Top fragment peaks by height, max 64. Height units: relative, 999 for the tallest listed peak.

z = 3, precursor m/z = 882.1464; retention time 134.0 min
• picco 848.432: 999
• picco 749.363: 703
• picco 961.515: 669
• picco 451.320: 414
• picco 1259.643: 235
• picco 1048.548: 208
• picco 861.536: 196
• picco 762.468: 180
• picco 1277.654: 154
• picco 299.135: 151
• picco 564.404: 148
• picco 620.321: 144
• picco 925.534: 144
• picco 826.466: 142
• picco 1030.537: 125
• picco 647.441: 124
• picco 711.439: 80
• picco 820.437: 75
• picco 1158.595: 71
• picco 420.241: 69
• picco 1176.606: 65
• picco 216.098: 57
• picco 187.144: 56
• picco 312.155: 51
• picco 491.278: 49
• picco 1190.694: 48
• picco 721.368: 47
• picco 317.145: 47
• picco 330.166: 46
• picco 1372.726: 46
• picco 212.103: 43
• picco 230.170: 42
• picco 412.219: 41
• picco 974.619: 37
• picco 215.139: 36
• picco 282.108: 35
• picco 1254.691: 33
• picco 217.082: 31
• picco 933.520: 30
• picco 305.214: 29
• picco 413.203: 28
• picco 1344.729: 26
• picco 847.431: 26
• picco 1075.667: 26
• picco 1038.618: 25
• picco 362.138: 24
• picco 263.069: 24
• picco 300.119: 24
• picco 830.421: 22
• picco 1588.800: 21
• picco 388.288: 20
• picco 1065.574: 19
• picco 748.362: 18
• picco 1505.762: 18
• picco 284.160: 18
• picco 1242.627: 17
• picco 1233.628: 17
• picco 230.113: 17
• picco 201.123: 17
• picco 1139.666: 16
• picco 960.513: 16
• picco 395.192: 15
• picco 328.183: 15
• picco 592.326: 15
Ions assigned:
* 451.320 = y1 +K[TMTpro]
* 564.404 = y2 +I
* 711.439 = y3 +M[Oxidation]
* 826.466 = y4 +D
* 925.534 = y5 +V
* 1038.618 = y6 +I
* 1139.666 = y7 +T
* 1254.691 = y8 +D
* 420.241 = b1 +[TMTpro]-D
* 491.278 = b2 +A
* 620.321 = b3 +E
* 749.363 = b4 +E
* 848.432 = b5 +V
* 961.515 = b6 +I
* 1048.548 = b7 +S
* 1176.606 = b8 +Q
* 1277.654 = b9 +T
* 1505.762 = b11 +ID
* 647.441 = y3-CH4SO
* 762.468 = y4-CH4SO
* 861.536 = y5-CH4SO
* 974.619 = y6-CH4SO
* 1075.667 = y7-CH4SO
* 1190.694 = y8-CH4SO
* 830.421 = b5-H2O
* 1030.537 = b7-H2O
* 1158.595 = b8-H2O
* 1259.643 = b9-H2O
* 1372.726 = b10-H2O
* 1588.800 = b12-H2O
* 592.326 = a3
* 721.368 = a4
* 820.437 = a5
* 933.520 = a6
* 187.144 = int(TI-CO)
* 201.123 = int(IS)
* 212.103 = int(QT-H2O)
* 215.139 = int(TI)
* 216.098 = int(SQ)
* 217.082 = int(DT)
* 230.113 = int(QT)
* 263.069 = int(DM[Oxidation])
* 299.135 = int(SQT-H2O)
* 312.155 = int(TID-H2O)
* 317.145 = int(SQT)
* 330.166 = int(TID)
* 362.138 = int(VDM[Oxidation])
* 305.214 = whole tag
Leading candidate: [TMTpro]-DAEEVISQTIDTIVDM[Oxidation]IK[TMTpro] (high)
Formula: C102[13C]14H196N22[15N]4O40S
Monoisotopic mass: 2643.4174 Da
Precursor error: -0.0 ppm
Protein match: Collagen alpha-1(VI) chain (Col6a1, Q04857)
Residues: 222-239
Protein's organism: Mus musculus
Observed mass: 2643.417 Da
Residues the ladder does not order: none

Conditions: Sample organism: Mus musculus. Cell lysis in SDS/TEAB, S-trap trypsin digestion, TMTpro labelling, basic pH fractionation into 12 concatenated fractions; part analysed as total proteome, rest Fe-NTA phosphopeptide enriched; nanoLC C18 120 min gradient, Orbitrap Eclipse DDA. Recorded for this sample: material: chondrocytes; extract: total protein (unenriched); fraction: 03. The protease here was trypsin.